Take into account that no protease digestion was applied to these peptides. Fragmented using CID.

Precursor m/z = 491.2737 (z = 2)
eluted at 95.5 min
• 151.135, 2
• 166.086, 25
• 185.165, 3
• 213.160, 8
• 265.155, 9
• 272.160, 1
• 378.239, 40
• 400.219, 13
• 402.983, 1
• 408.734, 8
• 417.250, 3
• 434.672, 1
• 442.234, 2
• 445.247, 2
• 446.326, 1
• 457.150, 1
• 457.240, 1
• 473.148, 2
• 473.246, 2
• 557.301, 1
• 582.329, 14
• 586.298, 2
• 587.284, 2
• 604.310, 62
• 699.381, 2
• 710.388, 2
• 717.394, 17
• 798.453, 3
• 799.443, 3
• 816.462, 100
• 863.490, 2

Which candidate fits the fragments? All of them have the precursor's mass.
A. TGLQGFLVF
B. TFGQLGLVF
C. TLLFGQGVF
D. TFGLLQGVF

Answer: A, TGLQGFLVF. Matched b and y ions stand at 11 for A, 6 for B, 4 for C and 4 for D.

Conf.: 99%
Fragment ions:
  166.086 y1
  185.165 internal LV-28
  213.160 internal LV
  265.155 y2
  272.160 b3
  378.239 y3
  400.219 b4
  417.250 internal GFLV
  457.240 b5
  582.329 y5
  586.298 b6-18
  587.284 b6-17
  604.310 b6
  699.381 b7-18
  710.388 y6
  717.394 b7
  798.453 b8-18
  799.443 b8-17
  816.462 b8